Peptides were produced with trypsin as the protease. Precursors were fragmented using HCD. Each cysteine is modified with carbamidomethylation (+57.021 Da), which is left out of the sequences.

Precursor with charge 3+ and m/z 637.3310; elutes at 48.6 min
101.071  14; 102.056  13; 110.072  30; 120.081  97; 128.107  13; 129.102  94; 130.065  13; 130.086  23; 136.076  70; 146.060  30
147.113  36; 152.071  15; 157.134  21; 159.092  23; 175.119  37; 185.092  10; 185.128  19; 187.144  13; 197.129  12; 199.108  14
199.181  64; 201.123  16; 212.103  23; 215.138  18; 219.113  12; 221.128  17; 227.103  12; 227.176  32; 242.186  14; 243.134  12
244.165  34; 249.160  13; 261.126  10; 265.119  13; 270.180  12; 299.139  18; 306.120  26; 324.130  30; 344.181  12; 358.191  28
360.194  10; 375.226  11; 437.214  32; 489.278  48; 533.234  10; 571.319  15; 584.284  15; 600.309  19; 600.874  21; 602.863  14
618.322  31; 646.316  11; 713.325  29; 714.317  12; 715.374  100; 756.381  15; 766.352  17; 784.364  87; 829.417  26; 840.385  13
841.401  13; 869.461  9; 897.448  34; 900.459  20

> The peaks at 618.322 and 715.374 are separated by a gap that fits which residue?
The spacing of 97.052 matches proline (P), whose residue mass is 97.053.

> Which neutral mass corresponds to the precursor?
1908.971 Da, the result of (m/z minus 1.00728) times 3.

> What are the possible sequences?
{"[Acetyl]-GSHIFEALLANPEGSGLR": "confident, 99%"}

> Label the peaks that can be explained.
y_1 175.119 | y_5 489.278 | y_6 618.322 | y_7 715.374 | y_7++ 358.191 | y_8 829.417 | y_9 900.459 | b_3 324.130 | b_4 437.214 | b_4++ 219.113 | b_5 584.284 | b_6 713.325 | b_7 784.364 | b_8 897.448 | y_6-H2O 600.309 | b_3-H2O 306.120 | b_7-H2O 766.352 | AL-CO internal 157.134 | AL internal 185.128 | PE-CO internal 199.108 | LL-CO internal 199.181 | NP internal 212.103 | PE internal 227.103 | LL internal 227.176 | imm. E 102.056 | imm. H 110.072 | imm. F 120.081